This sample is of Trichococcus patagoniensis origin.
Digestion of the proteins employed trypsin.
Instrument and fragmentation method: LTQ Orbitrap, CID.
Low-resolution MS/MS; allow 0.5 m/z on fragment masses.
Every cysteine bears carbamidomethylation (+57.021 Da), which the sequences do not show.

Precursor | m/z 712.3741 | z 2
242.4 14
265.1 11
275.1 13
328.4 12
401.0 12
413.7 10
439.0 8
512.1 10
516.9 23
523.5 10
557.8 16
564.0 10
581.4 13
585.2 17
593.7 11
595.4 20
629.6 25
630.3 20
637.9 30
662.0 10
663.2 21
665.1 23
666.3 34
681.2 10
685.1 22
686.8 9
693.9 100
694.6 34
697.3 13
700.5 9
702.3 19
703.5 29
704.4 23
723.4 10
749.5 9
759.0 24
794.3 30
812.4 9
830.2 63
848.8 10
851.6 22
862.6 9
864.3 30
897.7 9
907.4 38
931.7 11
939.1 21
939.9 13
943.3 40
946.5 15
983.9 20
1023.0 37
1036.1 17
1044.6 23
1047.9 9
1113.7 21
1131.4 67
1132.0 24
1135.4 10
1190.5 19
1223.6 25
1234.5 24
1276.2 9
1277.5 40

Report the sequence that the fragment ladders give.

The precursor at m/z 712.3741, charge 2+, has a neutral mass of 1422.734 Da.

y series, C-terminal residue first, counted from water plus a proton (19.018):
y2 275.1: +256.1 = possibly K/Q + K/Q
y4 516.9: +241.8 = tentatively E + L/I, or K/Q + N, order unknown
y5 630.3: +113.4 = L/I
y6 759.0: +128.7 = E
y7 830.2: +71.2 = A
y8 943.3: +113.1 = L/I
y9 1044.6: +101.3 = T
y10 1131.4: +86.8 = S
Spacing between the final y ion and MH+: 292.3 = tentatively E + Y, order unknown

b series (read from the N-terminus; start 1.007, a proton):
b? 665.1: +664.1 = residues left unassigned
b? 794.3: +129.2 = E
b? 907.4: +113.1 = L/I
b? 1036.1: +128.7 = E
b? 1277.5: +241.4 = tentatively K/Q + L/I, order unknown
Last b ion to whole peptide (MH+, less water): 128.2 = K/Q

Joining the ladders at b 1036.1 and y 275.1: 113.5 = L/I
Joining the ladders at b 1277.5 and y 275.1: 127.9 = K/Q

The steps fix [292.3]STLAELEL(K/Q)(K/Q), where a mass stands for residues that they leave open. L is written for L/I.

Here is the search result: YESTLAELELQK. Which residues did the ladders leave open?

- YE: calculated 292.106, observed 292.3
Whole peptide: calculated 1422.724 Da, measured 1422.734.

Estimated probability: 99%
Fragment annotation: 275.1 is y2; 516.9 is y4; 630.3 is y5; 759.0 is y6; 830.2 is y7; 943.3 is y8; 1044.6 is y9; 1131.4 is y10; 665.1 is b6; 794.3 is b7; 907.4 is b8; 1036.1 is b9; 1277.5 is b11; 265.1 is a2